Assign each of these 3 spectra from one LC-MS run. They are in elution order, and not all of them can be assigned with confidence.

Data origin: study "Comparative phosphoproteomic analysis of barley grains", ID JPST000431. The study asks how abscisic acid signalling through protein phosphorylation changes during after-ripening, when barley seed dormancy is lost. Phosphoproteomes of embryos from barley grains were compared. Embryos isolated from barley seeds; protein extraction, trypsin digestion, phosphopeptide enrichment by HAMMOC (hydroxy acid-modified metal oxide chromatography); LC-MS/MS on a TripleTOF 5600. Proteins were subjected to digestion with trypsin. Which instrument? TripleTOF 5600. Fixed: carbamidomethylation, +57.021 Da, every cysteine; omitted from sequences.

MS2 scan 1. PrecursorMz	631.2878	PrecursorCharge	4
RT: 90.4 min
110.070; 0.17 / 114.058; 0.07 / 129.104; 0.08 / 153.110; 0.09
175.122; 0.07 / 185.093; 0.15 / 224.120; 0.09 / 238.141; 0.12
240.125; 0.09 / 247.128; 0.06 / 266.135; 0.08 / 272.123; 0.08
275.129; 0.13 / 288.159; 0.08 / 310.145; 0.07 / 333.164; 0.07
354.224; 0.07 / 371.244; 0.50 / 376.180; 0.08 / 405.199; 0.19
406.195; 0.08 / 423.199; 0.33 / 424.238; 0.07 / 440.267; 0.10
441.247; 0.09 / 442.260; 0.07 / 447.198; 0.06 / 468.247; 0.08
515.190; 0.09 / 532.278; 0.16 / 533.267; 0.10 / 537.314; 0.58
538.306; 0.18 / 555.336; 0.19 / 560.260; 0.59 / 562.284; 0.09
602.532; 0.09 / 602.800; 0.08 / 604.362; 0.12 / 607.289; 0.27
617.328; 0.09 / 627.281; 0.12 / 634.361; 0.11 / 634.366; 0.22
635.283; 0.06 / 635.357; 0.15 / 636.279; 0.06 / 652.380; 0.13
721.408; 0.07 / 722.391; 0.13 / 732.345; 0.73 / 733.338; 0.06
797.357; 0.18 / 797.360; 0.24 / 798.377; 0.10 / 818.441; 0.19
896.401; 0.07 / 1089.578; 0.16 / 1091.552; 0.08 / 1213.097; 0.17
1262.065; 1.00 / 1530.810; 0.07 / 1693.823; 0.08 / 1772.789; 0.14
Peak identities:
175.122: y1
371.244: y3
555.336: y5
652.380: y6
185.093: b2
423.199: b4
560.260: b5
440.267: y4-H2O
441.247: y4-NH3
537.314: y5-H2O
538.306: y5-NH3
634.366: y6-H2O
635.357: y6-NH3
721.408: y7-H3PO4
818.441: y8-H3PO4
1089.578: y11-H3PO4
797.360: b8-H3PO4
1772.789: b18-H3PO4
110.070: Imm-H
Suggested sequence: (ac)-AATHHPAS(ph)PTGGKPSSPS(ph)PPSPVR [0.50]; (ac)-AATHHPAS(ph)PTGGKPSS(ph)PSPPSPVR [0.15]; (ac)-AATHHPAS(ph)PTGGKPSSPSPPS(ph)PVR [0.10]; (ac)-AATHHPAS(ph)PTGGKPS(ph)SPSPPSPVR [0.05]
Measured neutral mass: 2521.122 Da

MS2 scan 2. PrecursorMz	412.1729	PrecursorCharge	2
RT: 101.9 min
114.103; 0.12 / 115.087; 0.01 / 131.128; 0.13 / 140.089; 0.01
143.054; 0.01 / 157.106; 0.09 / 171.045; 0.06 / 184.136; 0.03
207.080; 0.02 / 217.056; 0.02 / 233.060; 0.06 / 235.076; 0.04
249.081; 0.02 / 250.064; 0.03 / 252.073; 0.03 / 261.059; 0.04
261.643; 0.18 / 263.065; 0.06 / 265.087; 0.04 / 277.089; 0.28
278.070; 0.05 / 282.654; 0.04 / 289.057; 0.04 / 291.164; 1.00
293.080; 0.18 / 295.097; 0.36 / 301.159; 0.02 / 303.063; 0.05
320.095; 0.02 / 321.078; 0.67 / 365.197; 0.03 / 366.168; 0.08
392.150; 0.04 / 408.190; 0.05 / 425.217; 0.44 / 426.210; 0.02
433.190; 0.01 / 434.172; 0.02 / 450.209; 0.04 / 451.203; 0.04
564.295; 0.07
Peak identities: -
Suggested sequence: unassigned
Measured neutral mass: 822.331 Da

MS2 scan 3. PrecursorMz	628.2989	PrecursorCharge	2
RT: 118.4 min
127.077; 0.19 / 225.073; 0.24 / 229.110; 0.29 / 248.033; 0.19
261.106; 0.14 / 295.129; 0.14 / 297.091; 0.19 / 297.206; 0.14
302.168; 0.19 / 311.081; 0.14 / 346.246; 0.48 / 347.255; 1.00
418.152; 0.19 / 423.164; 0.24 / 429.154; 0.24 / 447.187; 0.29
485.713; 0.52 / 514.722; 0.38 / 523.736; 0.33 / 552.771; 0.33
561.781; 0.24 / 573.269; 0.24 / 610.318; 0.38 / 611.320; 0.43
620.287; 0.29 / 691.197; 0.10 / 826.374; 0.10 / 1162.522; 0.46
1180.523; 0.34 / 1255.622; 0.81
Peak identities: -
Suggested sequence: unidentified
Measured neutral mass: 1254.583 Da